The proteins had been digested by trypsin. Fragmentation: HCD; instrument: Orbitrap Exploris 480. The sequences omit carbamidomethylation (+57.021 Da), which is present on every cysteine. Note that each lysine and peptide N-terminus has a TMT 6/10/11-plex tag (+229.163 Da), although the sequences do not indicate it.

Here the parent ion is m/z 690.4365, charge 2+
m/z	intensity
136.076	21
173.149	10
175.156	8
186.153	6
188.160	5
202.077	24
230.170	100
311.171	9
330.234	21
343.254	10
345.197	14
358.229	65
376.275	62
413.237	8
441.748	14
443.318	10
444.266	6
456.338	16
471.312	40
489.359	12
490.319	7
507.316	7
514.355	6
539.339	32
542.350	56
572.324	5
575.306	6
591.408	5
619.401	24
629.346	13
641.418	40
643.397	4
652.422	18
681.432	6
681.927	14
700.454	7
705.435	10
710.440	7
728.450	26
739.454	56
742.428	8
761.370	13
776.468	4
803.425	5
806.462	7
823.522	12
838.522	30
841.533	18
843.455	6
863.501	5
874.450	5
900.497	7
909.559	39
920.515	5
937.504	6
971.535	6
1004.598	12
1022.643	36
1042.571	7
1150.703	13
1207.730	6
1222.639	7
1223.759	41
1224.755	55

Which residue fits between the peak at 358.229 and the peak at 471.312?
The gap is 113.083, which matches leucine or isoleucine (L/I), residue mass 113.084.

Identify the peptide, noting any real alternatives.
* QLAVSLYK | 99%

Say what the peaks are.
- 136.076: Imm-Y
- 230.170: cleaved tag
- 330.234: a1
- 358.229: b1
- 376.275: y1
- 443.318: a2
- 471.312: b2
- 514.355: a3
- 539.339: y2
- 542.350: b3
- 641.418: b4
- 652.422: y3
- 681.432: prec-H2O 2+
- 681.927: prec-NH3 2+
- 700.454: a5
- 710.440: b5-H2O
- 728.450: b5
- 739.454: y4
- 823.522: b6-H2O
- 838.522: y5
- 841.533: b6
- 909.559: y6
- 1004.598: b7
- 1022.643: y7

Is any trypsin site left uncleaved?
No missed cleavages.

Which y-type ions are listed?
y1, y2, y3, y4, y5, y6 and y7.